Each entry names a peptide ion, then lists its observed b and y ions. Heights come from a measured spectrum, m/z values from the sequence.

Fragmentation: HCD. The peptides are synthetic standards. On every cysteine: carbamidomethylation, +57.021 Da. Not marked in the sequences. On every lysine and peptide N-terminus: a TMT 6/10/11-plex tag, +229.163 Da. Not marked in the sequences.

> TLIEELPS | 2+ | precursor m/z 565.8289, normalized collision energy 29
203.10/10000 "y2",316.19/300 "y3",331.22/100 "b1",444.30/400 "b2",557.39/1000 "b3"
686.43/1200 "b4",815.47/7798 "b5",928.56/7300 "b6"

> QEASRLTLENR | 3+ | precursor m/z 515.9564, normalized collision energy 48
175.12/10000 "y1",289.16/7002 "y2",358.23/5400 "b1",401.22/2200 "b5 2+",418.20/1801 "y3"
451.26/200 "y7 2+",487.27/7402 "b2",508.29/1500 "b7 2+",530.30/1899 "y9 2+",531.29/2300 "y4"
558.31/2800 "b3",564.83/500 "b8 2+",594.82/300 "y10 2+",629.35/600 "b9 2+",632.34/3799 "y5"
645.34/1700 "b4",686.38/500 "b10 2+",745.42/2400 "y6"

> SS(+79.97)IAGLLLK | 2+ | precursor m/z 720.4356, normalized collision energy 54
317.20/10000 "b1",376.28/8501 "y1",484.20/600 "b2",489.36/3501 "y2",602.44/1700 "y3"
772.55/500 "y5",843.59/500 "y6"

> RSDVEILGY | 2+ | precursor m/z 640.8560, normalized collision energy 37
182.08/1801 "y1",239.10/1600 "y2",344.20/400 "b4 2+",352.19/300 "y3",386.27/200 "b1"
408.72/10000 "b5 2+",465.27/3301 "y4",521.81/1200 "b7 2+",550.32/700 "b8 2+",588.33/1000 "b3"
687.40/300 "b4",816.44/4099 "b5",929.53/1400 "b6",1042.61/300 "b7",1099.63/200 "b8"